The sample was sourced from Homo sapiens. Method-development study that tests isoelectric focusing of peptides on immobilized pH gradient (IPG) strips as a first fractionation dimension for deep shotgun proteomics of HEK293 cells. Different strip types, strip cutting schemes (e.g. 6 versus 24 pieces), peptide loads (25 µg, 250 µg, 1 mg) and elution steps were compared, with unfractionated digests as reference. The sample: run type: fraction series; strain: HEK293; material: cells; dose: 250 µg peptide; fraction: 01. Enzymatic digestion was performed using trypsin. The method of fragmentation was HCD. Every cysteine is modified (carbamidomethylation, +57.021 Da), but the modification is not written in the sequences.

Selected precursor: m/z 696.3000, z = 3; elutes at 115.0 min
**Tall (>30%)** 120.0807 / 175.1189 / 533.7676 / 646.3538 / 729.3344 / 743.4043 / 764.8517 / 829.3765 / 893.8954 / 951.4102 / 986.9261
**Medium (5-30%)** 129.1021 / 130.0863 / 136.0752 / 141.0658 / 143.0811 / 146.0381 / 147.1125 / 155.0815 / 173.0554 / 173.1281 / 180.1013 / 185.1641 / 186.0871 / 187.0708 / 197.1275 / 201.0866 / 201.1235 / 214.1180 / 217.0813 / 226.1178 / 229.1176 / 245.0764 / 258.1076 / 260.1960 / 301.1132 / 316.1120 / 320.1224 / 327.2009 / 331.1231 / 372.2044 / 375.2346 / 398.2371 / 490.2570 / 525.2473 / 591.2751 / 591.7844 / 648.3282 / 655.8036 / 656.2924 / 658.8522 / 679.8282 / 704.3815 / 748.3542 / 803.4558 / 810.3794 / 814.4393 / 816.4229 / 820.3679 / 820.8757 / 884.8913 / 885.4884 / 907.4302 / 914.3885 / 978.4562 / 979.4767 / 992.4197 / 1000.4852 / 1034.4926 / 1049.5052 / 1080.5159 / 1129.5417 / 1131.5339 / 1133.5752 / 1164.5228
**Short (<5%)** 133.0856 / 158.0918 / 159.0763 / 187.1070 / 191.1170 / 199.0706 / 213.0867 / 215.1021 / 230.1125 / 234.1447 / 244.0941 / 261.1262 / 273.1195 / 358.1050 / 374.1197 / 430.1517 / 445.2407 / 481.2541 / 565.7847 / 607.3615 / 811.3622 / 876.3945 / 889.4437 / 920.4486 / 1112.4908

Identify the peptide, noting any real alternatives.
[+43.0058]-AADEEAFEDNSEEYIRR 0.99

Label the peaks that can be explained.
y1 175.1189
y4 607.3615
y8 2+ 533.7676
y9 2+ 591.2751
y10 2+ 655.8036
y11 2+ 729.3344
y12 2+ 764.8517
y13 2+ 829.3765
y14 2+ 893.8954
y15 2+ 951.4102
y16 2+ 986.9261
b2 186.0871
b3 301.1132
b4 430.1517
y8-NH3 1049.5052
y8-NH3 2+ 525.2473
y9-NH3 1164.5228
y13-H2O 2+ 820.3679
y14-H2O 2+ 884.8913
a2 158.0918
a3 273.1195
int(ADE) 316.1120
int(NSE) 331.1231
int(DEE) 374.1197
immonium F 120.0807
immonium Y 136.0752
y13-H2O 2+ iso1 820.8757